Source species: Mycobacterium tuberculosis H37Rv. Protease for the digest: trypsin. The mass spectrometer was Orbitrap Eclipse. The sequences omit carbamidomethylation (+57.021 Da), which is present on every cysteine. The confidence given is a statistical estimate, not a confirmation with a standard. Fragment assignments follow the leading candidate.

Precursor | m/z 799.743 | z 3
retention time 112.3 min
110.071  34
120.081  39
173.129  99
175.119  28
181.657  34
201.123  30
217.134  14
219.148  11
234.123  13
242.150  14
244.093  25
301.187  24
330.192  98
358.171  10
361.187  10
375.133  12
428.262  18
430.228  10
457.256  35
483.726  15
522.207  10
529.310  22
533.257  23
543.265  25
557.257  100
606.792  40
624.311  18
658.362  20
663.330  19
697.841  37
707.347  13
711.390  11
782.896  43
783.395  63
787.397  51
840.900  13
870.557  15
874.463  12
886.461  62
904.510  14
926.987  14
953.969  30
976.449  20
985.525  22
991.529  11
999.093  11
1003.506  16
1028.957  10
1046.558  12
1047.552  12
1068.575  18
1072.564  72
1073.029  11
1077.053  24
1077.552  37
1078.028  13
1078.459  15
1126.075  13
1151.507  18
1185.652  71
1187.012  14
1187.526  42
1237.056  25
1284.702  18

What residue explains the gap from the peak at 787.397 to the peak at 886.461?
For a gap of 99.064, the match is valine (V), with residue mass 99.068.

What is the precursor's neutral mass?
2396.207 Da, where the mass equals 3 times (m/z − 1.00728).

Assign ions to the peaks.
ion	m/z
immonium H	110.071
immonium F	120.081
int. VT-28	173.129
y1	175.119
int. VT	201.123
a2	217.134
y4	428.262
y5	529.310
b10^2	557.257
b11^2	606.792
y6	658.362
b12^2	663.330
b13-18^2	697.841
y13^2	711.390
y7	787.397
y8	886.461
b9	976.449
y9	985.525
y10	1072.564
y20^2	1077.053
y20^2 13C	1077.552
y11	1185.652
y12	1284.702

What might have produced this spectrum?
FPDGEVVTMHVISVVEETPVGR
Chance of being right: 99%
Lower-ranked matches: none found

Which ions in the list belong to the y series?
y1, y4, y5, y6, y7, y8, y9, y10, y11, y12, y13 and y20.